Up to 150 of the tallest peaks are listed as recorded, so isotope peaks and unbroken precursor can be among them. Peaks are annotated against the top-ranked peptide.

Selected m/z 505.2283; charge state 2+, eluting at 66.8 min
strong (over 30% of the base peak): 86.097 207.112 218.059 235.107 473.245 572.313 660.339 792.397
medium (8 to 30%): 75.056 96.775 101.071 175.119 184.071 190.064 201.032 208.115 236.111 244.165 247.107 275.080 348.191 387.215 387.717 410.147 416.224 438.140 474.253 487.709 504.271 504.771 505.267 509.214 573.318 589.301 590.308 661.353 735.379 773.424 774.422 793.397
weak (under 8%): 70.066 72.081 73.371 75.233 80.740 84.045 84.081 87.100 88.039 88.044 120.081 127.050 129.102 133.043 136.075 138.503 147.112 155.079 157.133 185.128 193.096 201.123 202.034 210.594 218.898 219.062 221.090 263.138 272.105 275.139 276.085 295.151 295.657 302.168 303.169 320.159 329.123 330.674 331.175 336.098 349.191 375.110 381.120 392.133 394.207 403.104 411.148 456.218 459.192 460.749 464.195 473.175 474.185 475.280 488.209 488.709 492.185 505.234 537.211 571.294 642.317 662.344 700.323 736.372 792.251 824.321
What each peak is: 175.119 is y1 +R, 416.224 is y4 +PSG, 473.245 is y5 +G, 572.313 is y6 +V, 735.379 is y7 +Y, 792.397 is y8 +G, 218.059 is b2 +GC(cam), 275.080 is b3 +G, 438.140 is b4 +Y, 537.211 is b5 +V, 456.218 is y5-NH3, 190.064 is a2, 410.147 is a4, 509.214 is a5, 193.096 is int. GY-CO, 221.090 is int. GY, 263.138 is int. YV, 320.159 is int. GYV, 381.120 is int. C(cam)GY, 70.066 is immonium P, 72.081 is immonium V, 133.043 is immonium C(cam), 136.075 is immonium Y, 219.062 is b2 isotope, 276.085 is b3 isotope, 411.148 is a4 isotope, 573.318 is y6 isotope, 793.397 is y8 isotope
Rank 1: GC(cam)GYVGPSGR, probability 0.99
Modifications: carbamidomethylation on C2; Molecular formula: C41H64N14O14S; Error: -2.6 ppm; Cleavages seen: 6 of 9; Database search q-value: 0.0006; Residues whose order the peaks leave open: G1-C2, P7-G9
Further peaks fit a co-eluting peptide: SFIADGNKR, 2+, precursor 504.27. Ions: 235.107 is b2, 348.191 is b3, 589.301 is y5, 660.339 is y6, 773.424 is y7

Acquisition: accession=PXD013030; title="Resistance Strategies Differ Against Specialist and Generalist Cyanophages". Conditions of this sample: organism: Synechococcus; treatment: cyanophage infection. The digestion used trypsin. Measured on Q Exactive (HCD).